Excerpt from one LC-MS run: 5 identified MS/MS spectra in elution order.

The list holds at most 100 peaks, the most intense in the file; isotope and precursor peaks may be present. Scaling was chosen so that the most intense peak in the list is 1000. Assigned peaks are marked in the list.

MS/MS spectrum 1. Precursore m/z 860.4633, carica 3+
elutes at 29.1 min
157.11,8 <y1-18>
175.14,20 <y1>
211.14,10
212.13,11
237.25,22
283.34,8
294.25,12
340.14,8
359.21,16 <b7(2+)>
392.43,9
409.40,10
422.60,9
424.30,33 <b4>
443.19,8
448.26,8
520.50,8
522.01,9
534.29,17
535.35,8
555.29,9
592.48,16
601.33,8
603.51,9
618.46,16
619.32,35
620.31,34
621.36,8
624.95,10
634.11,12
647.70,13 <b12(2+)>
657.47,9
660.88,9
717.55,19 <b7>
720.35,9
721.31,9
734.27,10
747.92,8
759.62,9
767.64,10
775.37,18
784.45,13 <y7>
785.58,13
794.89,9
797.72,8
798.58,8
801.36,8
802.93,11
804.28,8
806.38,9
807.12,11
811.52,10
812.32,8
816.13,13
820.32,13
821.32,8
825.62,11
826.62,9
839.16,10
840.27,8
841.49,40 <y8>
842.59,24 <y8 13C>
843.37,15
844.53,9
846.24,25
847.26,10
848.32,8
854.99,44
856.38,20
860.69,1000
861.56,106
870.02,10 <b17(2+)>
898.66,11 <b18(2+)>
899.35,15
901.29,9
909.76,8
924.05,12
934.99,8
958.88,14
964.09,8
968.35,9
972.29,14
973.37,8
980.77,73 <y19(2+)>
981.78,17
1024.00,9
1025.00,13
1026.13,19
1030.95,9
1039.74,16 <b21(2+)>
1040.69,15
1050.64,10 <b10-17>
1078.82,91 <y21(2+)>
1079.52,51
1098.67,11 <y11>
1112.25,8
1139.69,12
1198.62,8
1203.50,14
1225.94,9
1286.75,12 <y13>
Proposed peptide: LGPRPVPPPRPESTGTVGPGQAQQR (strong)
Precursor mass error: -1.8 ppm
Backbone bonds with an ion: 9 of 24
Precursor neutral mass: 2578.368 Da

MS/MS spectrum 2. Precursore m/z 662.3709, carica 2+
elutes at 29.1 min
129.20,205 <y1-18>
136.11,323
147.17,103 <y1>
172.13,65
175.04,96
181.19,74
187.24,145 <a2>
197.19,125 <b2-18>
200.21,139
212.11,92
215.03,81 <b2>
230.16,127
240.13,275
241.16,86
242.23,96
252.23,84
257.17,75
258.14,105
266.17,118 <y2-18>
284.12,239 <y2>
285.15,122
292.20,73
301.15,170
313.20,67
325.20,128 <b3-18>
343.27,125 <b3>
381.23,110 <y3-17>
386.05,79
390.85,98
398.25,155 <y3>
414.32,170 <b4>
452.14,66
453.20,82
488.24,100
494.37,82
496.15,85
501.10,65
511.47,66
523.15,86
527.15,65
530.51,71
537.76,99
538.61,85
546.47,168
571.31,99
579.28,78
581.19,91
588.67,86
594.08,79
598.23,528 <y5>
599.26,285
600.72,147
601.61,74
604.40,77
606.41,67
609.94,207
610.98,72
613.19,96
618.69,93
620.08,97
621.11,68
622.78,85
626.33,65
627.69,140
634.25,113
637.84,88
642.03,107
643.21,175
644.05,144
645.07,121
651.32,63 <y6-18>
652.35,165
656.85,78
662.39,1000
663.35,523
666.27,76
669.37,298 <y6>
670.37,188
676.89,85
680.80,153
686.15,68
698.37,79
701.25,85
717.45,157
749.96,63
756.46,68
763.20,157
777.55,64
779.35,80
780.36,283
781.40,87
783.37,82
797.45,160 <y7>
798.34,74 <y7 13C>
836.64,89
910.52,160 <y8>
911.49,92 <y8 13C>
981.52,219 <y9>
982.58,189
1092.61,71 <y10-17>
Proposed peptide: LTQALQASLNHK (very strong)
Precursor mass error: -2.6 ppm
Backbone bonds with an ion: 9 of 11
Precursor neutral mass: 1322.727 Da

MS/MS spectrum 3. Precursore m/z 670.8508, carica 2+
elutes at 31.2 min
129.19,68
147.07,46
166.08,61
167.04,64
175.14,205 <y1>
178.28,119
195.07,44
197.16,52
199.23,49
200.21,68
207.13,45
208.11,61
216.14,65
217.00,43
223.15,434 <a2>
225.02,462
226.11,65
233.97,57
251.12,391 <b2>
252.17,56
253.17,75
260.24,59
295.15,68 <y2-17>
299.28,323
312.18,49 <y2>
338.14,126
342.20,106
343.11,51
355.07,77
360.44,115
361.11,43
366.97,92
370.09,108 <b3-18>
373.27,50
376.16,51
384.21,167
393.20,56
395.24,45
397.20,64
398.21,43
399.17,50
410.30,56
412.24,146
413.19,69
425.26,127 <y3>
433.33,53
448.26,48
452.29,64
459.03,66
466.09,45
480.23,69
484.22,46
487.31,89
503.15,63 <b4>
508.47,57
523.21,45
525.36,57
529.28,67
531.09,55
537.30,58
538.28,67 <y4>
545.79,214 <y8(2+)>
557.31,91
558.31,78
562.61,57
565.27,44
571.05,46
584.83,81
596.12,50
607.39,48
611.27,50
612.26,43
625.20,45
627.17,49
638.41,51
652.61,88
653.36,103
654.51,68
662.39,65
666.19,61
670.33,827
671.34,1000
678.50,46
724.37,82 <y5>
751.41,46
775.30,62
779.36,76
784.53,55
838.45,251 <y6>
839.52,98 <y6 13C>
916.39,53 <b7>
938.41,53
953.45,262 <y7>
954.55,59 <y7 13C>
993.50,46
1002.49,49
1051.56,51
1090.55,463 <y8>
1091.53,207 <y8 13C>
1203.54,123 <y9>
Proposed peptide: HLHDNWILHR (very strong)
Precursor mass error: -2.0 ppm
Backbone bonds with an ion: 9 of 9
Precursor neutral mass: 1339.687 Da

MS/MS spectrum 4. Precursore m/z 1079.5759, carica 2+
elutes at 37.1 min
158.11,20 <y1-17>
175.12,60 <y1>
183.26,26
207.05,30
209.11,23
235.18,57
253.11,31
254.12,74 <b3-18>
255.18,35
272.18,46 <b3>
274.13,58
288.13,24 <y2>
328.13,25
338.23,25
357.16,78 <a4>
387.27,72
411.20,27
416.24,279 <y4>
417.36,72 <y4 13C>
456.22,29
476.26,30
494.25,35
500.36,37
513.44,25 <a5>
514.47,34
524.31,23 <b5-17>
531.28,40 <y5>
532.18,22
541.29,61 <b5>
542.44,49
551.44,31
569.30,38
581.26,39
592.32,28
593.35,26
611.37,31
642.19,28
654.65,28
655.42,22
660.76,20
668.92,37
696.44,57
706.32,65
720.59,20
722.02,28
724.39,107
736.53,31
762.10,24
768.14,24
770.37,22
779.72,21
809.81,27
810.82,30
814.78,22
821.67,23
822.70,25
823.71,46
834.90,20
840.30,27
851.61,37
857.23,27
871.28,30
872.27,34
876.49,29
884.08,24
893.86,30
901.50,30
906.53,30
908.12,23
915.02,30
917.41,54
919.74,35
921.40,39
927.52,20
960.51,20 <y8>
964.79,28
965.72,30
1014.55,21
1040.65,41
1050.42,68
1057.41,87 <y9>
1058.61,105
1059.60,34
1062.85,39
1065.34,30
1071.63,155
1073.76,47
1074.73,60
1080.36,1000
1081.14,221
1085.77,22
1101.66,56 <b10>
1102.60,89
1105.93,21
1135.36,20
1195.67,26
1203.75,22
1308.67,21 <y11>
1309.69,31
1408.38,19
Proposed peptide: LSALRPIVNHPHYEDAGLR (very strong)
Precursor mass error: -3.3 ppm
Backbone bonds with an ion: 9 of 18
Precursor neutral mass: 2157.137 Da

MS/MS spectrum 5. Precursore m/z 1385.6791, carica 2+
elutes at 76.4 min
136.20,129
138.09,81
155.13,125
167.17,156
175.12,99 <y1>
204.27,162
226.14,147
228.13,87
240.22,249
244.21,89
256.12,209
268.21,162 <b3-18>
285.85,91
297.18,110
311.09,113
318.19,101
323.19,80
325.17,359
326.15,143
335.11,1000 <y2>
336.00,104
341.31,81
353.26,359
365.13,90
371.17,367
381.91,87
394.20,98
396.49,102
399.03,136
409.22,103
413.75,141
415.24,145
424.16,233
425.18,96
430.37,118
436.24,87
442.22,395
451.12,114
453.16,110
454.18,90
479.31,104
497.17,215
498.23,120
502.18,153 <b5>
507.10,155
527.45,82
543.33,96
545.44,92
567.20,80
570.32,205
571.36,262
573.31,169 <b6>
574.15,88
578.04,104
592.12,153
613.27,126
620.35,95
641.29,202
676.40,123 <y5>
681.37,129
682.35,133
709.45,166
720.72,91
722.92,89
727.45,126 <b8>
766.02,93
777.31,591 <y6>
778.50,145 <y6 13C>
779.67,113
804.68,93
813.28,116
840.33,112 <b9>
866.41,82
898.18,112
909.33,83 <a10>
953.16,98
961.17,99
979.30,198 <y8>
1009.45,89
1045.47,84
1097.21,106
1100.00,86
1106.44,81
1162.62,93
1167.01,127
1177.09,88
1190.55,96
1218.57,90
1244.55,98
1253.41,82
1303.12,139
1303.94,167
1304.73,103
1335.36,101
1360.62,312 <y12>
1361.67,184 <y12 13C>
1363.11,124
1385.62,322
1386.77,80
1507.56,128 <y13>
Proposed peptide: MPGTDAPGIPAALAFGPQVSDTLLDC(+57.02)R (very strong)
Precursor mass error: -1.1 ppm
Backbone bonds with an ion: 11 of 26
Precursor neutral mass: 2769.344 Da

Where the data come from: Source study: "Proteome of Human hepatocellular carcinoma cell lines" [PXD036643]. Organism: Homo sapiens. Proteomic profiling of nine commonly used hepatocellular carcinoma cell lines, with each cell line's digest fractionated by high-pH reversed-phase chromatography into six fractions and analysed by data-dependent LC-MS/MS. The aim is a proteome overview of the cell lines and a spectral library for DIA quantification. The runs here are the six fractions of one replicate of the HCCLM3 cell line. Sample conditions: run type: fraction series; strain: HCCLM3; material: cultured cells; health: hepatocellular carcinoma; medium: DMEM with 10% fetal bovine serum; extract: whole-cell lysate tryptic peptides, high-pH reversed-phase fractionated; fraction: 6. Protease used: trypsin. Instrument: Q Exactive HF; fragmentation: HCD. Fragment m/z values are accurate only to about 0.5.